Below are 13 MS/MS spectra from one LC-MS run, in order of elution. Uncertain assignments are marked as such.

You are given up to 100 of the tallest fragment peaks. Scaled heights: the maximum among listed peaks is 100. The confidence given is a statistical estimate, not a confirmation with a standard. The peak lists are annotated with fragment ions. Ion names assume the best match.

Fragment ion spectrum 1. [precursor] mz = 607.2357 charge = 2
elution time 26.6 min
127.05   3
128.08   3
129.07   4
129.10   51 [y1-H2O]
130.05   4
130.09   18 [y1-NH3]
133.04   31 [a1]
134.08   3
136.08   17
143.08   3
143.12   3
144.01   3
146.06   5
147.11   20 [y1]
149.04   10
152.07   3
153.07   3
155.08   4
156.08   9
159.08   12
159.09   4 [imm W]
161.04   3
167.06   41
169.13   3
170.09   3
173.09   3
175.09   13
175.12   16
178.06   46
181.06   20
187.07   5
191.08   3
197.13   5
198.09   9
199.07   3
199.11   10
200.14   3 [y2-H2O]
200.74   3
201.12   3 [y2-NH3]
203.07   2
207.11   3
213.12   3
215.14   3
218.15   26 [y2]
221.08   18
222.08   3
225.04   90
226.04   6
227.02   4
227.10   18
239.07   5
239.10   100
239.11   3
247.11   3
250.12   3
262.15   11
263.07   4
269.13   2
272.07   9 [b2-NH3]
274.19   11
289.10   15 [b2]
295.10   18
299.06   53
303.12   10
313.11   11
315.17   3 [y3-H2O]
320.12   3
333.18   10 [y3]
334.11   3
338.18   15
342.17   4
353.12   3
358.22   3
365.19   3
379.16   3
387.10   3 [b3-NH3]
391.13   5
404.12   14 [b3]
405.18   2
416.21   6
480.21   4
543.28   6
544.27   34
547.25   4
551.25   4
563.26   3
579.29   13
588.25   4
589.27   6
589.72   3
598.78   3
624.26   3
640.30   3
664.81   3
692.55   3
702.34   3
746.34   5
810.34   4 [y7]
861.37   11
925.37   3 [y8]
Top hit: C(cam)QDW(diox)GAMDAK (about even); or C(cam)QDWGAM(diox)DAK (less likely)

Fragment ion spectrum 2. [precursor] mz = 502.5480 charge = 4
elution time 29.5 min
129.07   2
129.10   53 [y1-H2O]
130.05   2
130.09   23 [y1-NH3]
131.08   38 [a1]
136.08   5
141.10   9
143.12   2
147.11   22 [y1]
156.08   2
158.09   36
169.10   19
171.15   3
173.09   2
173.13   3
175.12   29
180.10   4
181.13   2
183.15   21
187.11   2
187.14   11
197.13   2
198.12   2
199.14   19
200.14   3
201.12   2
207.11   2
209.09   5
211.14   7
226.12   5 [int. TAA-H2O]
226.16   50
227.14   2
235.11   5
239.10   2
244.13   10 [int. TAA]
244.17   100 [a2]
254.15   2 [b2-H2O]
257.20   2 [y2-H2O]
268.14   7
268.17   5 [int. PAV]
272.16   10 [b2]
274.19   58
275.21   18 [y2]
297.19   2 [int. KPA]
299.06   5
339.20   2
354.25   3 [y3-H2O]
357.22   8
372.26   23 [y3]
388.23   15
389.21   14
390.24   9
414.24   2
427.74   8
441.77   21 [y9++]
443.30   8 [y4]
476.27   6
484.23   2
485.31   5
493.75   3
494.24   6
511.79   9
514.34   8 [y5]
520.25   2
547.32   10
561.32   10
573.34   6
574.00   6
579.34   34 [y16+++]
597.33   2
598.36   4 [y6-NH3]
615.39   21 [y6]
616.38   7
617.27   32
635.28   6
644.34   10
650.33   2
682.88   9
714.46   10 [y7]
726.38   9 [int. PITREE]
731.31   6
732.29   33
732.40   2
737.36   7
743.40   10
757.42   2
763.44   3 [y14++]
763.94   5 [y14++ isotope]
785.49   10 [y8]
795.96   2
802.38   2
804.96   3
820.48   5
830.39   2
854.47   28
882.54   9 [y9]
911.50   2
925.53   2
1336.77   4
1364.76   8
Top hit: (cam)-TIPITREEKPAVTAAPKK (more likely than not)

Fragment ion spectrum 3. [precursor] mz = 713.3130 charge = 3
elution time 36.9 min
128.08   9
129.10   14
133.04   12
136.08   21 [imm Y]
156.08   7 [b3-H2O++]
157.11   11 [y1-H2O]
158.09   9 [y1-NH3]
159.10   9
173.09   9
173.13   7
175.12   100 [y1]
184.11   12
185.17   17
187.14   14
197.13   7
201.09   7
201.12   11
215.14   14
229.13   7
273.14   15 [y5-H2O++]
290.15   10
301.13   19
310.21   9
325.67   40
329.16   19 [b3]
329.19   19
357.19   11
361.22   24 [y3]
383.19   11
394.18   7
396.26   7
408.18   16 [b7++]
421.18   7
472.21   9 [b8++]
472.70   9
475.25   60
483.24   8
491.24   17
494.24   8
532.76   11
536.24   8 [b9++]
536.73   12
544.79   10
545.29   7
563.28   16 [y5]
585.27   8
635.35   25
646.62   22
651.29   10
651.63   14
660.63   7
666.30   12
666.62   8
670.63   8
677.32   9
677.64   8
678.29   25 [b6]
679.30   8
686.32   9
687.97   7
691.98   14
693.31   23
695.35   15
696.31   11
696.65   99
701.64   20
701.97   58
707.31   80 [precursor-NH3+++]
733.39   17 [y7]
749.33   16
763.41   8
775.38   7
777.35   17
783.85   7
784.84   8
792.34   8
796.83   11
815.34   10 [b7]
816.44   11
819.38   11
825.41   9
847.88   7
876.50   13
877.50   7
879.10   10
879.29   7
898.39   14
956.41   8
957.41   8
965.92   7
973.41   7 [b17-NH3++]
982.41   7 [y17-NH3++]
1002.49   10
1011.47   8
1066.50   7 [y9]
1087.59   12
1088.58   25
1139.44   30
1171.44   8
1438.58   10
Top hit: RGDYADHQQWM(ox)GLSDSVR isolated at M+1 (about even); or RGDYADHQQ(deam)WM(ox)GLSDSVR (less likely); or RGDYADHQ(deam)QWM(ox)GLSDSVR (less likely)

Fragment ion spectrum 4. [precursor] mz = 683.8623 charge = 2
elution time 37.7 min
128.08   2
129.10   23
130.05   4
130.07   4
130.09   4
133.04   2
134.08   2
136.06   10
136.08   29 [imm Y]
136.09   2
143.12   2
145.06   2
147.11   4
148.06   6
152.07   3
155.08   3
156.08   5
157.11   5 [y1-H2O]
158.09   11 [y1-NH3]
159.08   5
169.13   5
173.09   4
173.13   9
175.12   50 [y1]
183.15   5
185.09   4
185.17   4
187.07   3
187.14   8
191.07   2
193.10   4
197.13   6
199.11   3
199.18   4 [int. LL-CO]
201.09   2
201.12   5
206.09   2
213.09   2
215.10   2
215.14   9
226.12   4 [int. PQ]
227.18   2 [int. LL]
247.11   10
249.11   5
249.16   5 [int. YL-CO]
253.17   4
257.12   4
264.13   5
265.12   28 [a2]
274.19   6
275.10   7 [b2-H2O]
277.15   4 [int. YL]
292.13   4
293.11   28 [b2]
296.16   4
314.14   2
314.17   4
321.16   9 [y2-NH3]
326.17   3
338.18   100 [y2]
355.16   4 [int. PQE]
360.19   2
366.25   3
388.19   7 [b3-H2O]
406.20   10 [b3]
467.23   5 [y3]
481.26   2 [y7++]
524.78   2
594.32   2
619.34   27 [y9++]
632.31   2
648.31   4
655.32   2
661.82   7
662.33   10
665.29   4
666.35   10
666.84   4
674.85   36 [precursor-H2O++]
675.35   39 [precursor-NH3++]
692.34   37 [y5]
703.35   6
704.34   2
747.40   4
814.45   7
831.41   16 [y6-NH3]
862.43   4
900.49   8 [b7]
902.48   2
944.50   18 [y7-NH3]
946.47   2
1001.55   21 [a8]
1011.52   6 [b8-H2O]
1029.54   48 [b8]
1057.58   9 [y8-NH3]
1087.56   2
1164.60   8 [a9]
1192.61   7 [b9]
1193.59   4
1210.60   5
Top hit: Q(deam)YLLRPQEYR (almost certain)
Modifications: deamidation on Q1
Molecular formula: C62H95N17O18
Monoisotopic mass: 1365.7041 Da

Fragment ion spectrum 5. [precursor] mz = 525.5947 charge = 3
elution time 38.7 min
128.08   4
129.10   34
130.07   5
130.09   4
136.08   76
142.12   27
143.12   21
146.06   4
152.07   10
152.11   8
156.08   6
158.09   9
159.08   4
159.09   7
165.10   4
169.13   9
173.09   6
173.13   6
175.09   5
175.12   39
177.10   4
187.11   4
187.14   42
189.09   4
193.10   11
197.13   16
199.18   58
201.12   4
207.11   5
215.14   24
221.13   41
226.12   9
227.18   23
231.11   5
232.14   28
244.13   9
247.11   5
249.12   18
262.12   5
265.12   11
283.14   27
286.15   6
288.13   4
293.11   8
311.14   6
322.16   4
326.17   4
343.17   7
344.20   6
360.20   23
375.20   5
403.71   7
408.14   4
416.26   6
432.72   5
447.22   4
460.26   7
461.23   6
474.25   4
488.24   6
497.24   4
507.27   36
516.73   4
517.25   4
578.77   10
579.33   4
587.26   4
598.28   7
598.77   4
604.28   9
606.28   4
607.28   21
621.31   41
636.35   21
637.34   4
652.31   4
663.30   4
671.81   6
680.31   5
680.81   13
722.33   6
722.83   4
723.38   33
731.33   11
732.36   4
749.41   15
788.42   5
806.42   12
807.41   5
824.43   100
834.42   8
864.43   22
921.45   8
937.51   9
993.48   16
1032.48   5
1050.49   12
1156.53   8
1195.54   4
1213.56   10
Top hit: no confident match

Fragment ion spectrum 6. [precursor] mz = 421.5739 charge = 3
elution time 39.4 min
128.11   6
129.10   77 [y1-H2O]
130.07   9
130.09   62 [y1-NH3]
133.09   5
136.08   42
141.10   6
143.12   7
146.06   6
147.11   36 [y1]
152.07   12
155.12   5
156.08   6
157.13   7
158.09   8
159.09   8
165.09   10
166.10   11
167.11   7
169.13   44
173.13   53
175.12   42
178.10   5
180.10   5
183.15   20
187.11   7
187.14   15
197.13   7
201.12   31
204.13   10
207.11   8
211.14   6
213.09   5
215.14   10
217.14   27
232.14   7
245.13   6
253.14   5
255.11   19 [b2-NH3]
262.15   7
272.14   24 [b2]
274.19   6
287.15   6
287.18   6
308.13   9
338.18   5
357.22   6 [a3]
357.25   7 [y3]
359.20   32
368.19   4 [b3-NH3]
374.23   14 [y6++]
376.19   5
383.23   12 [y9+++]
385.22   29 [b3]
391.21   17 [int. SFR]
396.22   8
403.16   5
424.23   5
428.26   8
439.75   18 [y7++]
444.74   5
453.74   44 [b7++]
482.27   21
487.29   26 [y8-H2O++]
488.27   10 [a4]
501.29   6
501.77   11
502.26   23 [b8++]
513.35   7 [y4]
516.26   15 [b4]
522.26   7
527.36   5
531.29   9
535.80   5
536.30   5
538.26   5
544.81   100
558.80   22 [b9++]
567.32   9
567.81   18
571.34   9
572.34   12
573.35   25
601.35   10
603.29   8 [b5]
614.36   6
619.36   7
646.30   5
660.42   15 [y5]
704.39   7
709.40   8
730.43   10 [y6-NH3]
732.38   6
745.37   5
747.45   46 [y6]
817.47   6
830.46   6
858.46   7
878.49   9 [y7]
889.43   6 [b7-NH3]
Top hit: DRLMSFRPIK (almost certain)
Modifications: none
Molecular formula: C56H95N17O14S
Monoisotopic mass: 1261.6965 Da

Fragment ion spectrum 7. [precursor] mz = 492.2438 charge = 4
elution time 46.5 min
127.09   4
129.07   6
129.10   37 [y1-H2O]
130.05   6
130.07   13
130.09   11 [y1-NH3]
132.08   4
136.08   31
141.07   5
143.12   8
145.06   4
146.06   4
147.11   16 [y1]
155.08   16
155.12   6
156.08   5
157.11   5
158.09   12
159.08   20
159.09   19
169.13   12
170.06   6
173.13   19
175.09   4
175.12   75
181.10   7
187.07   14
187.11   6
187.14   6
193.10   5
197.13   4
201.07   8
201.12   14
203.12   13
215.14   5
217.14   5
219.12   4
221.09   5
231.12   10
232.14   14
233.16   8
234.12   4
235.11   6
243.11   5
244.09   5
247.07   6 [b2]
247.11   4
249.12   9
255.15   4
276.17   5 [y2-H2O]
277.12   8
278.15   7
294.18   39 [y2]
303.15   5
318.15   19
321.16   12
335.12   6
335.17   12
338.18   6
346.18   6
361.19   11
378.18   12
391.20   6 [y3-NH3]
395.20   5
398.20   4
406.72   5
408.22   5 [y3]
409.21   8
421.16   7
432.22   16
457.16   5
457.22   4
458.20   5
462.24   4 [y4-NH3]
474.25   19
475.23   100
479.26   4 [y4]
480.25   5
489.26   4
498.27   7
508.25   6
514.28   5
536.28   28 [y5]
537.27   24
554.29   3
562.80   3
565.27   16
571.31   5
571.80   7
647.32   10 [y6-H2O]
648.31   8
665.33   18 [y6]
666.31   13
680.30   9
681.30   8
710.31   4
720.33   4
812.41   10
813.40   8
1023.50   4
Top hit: MDAQ(deam)EHKISLFEGANFK (about even); or MDAQEHKISLFEGANFK isolated at M+1 (less likely)

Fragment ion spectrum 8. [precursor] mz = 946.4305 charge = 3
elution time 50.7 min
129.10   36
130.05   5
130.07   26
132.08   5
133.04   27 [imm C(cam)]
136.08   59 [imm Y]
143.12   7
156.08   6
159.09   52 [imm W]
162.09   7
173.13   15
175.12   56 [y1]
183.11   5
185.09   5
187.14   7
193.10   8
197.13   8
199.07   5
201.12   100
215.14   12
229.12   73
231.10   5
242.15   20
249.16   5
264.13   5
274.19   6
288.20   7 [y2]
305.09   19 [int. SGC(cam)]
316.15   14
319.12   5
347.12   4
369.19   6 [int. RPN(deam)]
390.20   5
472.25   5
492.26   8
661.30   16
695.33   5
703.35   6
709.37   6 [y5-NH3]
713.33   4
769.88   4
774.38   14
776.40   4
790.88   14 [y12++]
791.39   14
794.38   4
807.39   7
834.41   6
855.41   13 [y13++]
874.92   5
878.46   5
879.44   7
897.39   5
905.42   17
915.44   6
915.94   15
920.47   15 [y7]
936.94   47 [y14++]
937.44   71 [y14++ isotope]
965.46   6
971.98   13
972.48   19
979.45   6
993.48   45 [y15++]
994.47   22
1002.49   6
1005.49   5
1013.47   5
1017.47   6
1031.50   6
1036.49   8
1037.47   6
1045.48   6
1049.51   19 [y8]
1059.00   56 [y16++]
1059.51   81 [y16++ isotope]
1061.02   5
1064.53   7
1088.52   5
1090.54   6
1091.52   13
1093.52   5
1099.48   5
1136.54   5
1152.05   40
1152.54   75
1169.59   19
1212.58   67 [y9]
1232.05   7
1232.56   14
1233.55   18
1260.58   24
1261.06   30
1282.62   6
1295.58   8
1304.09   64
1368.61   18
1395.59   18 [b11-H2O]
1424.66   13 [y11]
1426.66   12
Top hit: VDSGC(cam)W(ox)MLYERPN(deam)YQ(deam)GHQYFLR (more likely than not); or VDSGC(cam)WM(ox)LYERPN(deam)YQ(deam)GHQYFLR (less likely)

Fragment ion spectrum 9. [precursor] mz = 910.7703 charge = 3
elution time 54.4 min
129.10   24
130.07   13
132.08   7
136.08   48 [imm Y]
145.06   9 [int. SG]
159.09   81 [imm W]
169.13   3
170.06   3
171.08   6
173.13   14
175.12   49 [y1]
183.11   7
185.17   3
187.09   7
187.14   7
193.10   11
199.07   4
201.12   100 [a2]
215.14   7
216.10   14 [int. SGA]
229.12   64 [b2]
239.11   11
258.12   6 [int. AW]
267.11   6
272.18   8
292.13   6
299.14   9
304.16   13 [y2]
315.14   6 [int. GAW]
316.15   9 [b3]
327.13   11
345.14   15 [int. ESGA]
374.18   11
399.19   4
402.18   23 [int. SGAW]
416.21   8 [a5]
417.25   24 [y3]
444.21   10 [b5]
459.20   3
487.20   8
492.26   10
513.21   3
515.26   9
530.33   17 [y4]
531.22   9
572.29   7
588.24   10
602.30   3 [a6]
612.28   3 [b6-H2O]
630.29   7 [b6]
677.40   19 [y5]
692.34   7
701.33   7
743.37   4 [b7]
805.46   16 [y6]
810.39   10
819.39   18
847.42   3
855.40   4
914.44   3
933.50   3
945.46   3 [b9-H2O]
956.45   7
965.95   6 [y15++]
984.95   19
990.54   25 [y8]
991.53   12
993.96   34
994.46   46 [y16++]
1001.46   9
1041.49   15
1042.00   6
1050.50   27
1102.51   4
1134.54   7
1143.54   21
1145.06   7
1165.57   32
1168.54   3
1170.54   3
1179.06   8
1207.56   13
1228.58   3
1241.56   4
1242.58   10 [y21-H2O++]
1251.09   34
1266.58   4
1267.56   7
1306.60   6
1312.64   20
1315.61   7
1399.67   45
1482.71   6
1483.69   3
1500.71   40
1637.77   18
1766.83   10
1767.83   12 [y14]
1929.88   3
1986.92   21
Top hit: VESGAWIGYEH(ox)TSFC(cam)GQQFILER (more likely than not)

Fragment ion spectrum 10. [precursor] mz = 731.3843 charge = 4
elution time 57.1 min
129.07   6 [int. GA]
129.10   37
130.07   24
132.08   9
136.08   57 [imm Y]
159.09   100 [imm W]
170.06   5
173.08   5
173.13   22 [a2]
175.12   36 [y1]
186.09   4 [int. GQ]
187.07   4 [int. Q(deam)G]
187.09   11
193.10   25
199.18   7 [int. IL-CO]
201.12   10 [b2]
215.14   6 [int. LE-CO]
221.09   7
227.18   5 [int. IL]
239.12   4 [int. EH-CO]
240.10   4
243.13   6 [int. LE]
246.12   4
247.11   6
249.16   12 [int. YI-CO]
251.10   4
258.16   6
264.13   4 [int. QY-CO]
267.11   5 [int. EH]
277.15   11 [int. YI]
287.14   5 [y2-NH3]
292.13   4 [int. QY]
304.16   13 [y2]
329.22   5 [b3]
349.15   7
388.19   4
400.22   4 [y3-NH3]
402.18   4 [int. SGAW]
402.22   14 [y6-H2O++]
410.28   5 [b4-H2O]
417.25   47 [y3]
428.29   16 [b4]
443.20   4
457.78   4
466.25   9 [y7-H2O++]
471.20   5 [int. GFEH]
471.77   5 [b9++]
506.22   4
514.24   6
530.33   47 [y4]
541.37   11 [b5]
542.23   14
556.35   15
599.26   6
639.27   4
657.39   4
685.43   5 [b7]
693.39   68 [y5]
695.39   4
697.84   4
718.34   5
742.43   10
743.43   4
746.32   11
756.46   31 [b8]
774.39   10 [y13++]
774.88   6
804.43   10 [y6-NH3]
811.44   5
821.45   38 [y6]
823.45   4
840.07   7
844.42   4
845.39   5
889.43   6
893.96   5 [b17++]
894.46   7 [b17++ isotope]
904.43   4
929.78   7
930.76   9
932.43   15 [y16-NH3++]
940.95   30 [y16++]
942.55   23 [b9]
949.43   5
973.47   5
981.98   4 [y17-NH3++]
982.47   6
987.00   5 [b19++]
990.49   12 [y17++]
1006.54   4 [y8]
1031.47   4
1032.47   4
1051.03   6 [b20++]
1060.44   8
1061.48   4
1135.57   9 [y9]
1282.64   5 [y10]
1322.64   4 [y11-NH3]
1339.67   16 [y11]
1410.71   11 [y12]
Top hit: SLKVLSGAWVGFEHAGFQ(deam)GQQYILER isolated at M+1 (highly likely)
Modifications: deamidation on Q18
Molecular formula: C135H201N35O38
Monoisotopic mass: 2920.4872 Da

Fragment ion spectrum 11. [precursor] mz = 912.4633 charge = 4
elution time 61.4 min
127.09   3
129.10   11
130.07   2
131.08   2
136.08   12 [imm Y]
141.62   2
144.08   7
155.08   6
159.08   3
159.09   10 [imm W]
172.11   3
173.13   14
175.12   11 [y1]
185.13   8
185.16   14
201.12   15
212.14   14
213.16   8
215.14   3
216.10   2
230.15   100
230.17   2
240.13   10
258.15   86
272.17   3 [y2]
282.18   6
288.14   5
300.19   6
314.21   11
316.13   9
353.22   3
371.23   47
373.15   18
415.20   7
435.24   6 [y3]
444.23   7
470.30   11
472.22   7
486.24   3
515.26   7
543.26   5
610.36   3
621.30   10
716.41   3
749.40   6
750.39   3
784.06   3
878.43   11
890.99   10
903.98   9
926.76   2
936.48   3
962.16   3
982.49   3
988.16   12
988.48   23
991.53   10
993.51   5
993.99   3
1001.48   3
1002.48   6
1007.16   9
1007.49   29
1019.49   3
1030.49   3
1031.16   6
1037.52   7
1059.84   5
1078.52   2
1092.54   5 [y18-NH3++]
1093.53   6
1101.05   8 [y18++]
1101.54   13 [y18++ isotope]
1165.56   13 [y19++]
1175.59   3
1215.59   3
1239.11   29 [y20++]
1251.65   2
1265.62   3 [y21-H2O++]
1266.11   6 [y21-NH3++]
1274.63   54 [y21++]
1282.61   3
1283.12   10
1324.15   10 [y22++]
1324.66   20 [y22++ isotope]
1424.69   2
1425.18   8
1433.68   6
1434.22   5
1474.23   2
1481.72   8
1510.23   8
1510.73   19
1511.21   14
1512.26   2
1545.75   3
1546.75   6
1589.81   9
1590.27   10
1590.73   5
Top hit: SVKVENGVWVAFEYPDFQGQQFILEKGDYPR isolated at M+1 (less likely); or SVKVEN(deam)GVWVAFEYPDFQGQQFILEKGDYPR (less likely)

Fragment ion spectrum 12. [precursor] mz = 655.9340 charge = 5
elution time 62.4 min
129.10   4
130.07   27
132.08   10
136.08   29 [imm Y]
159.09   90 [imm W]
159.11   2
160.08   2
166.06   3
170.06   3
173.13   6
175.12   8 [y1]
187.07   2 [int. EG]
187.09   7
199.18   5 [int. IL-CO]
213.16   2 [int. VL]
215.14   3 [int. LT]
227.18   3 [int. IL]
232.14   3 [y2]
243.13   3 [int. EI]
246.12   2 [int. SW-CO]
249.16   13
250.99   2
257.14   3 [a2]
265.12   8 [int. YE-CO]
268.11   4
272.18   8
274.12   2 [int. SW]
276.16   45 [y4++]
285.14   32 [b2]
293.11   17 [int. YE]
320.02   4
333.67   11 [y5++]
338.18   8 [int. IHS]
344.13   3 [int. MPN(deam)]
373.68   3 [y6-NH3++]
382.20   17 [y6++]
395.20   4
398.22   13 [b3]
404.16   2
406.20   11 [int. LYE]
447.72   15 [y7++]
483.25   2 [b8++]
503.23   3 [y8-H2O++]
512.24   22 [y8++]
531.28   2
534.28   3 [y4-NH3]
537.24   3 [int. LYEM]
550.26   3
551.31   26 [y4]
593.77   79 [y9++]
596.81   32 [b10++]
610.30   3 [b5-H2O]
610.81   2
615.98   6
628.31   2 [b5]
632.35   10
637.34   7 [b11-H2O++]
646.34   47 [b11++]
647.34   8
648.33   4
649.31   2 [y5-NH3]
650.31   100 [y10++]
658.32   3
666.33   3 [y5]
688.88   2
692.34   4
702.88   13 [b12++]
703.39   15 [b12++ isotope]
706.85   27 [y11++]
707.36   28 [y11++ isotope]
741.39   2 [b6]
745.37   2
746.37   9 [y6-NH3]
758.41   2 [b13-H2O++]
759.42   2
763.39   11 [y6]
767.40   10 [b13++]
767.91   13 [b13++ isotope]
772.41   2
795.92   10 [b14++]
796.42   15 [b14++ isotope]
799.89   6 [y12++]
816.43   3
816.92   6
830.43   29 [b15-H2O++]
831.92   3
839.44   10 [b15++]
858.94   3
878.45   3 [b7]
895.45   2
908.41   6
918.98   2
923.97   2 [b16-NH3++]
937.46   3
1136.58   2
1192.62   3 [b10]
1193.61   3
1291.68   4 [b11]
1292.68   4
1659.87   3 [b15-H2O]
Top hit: FHLTEIHSLNVLEGSWILYEMPN(deam)YRGR (almost certain)
Modifications: deamidation on N23
Molecular formula: C150H223N39O42S
Monoisotopic mass: 3274.6234 Da

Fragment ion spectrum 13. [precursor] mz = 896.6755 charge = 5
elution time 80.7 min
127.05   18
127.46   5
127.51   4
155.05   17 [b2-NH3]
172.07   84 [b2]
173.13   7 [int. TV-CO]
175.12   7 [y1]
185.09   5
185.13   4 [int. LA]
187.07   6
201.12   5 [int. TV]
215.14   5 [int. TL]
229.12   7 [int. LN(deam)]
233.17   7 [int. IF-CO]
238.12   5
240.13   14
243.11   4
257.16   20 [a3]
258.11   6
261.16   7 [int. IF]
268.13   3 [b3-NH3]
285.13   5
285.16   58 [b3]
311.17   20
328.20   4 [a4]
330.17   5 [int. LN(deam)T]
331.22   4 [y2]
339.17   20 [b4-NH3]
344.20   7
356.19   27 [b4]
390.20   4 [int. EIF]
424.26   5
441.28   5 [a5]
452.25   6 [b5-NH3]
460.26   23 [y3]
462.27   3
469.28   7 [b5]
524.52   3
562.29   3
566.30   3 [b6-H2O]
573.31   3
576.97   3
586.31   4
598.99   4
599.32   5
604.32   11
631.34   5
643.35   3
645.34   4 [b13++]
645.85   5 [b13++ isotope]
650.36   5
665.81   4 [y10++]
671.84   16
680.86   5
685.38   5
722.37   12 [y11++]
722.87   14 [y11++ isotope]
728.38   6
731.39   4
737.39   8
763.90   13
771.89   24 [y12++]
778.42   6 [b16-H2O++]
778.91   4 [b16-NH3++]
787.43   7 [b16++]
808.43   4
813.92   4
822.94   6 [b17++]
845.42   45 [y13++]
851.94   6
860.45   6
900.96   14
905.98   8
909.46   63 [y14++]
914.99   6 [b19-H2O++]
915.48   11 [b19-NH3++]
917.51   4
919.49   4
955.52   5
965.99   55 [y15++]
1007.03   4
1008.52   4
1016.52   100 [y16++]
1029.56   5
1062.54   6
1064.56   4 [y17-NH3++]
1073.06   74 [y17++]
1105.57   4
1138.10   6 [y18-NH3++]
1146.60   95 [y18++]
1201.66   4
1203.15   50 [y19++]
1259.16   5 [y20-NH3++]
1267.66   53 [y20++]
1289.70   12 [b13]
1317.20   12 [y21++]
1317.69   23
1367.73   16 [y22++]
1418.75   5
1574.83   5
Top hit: GNLALN(deam)TLHPAVSVGQATTVEIFLTLQFVLC(cam)IFATYDERR (highly likely); or GNLALNTLHPAVSVGQ(deam)ATTVEIFLTLQFVLC(cam)IFATYDERR (less likely)
Modifications: deamidation on N6 and carbamidomethylation on C31
Molecular formula: C203H320N52O60S
Monoisotopic mass: 4478.3308 Da

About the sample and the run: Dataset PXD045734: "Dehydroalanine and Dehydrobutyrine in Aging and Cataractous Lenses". Sample from Homo sapiens. Sample details: material: lens fiber cells; extract: urea-insoluble fraction; lens region: inner nucleus. Cleaved with trypsin. Fragmentation was carried out by HCD, with Q Exactive as the instrument.